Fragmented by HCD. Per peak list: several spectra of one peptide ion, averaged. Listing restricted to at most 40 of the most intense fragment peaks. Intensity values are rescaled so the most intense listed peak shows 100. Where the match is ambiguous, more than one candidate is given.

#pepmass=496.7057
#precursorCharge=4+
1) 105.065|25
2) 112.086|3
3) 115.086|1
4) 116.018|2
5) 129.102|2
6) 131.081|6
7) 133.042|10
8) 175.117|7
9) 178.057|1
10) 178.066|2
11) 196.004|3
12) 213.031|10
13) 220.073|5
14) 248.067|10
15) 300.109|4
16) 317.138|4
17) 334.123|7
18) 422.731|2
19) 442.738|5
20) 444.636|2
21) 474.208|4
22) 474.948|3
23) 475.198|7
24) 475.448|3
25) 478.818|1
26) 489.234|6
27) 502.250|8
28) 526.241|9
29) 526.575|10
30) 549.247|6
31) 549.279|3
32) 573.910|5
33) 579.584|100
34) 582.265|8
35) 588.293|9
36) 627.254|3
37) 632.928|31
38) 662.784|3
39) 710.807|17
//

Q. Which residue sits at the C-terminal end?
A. Arginine, symbol R.

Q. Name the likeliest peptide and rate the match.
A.
#1 SC(cam)C(cam)RPC(cam)C(cam)C(cam)VRPVC(cam)GR	99%

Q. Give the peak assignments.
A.
* 175.12 = y1
* 588.29 = y5
* 502.25 = y8 2+
* 582.27 = y9 2+
* 710.81 = y11 2+
* 474.21 = y11 3+
* 526.24 = y12 3+
* 579.58 = y13 3+
* 632.93 = y14 3+
* 474.95 = y14 4+
* 248.07 = b2
* 220.07 = a2
* 317.14 = internal C(cam)R
* 112.09 = imm. R-NH3
* 133.04 = imm. C(cam)
* 475.20 = y14 4+ isotope
* 475.45 = y14 4+ 2nd isotope
* 526.58 = y12 3+ isotope